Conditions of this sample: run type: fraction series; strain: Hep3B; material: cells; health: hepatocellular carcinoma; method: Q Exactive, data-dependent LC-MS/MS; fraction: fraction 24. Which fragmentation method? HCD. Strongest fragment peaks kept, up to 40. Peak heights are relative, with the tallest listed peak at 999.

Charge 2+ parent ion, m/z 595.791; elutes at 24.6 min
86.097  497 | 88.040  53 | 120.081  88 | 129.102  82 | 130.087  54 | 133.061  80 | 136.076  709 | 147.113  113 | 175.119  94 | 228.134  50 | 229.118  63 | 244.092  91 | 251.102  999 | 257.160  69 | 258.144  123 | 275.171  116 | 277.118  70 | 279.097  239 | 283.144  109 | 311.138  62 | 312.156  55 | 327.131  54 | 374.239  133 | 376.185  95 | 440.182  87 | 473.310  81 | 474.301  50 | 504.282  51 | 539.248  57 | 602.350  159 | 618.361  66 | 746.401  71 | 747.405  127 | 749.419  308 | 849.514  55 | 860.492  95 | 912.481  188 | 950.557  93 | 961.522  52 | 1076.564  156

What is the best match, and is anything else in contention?
DYYFEVVQK
Confidence: confident, 99%

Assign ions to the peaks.
147.113  y1 +K
275.171  y2 +Q
374.239  y3 +V
473.310  y4 +V
602.350  y5 +E
749.419  y6 +F
912.481  y7 +Y
279.097  b2 +DY
129.102  y1-H2O
130.087  y1-NH3
257.160  y2-H2O
258.144  y2-NH3
88.040  a1
251.102  a2
228.134  int VQ
229.118  int EV
277.118  int FE
283.144  int YF-CO
311.138  int YF
376.185  int FEV
440.182  int YFE
539.248  int YFEV
120.081  immonium F
136.076  immonium Y

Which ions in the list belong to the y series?
y1, y2, y3, y4, y5, y6 and y7.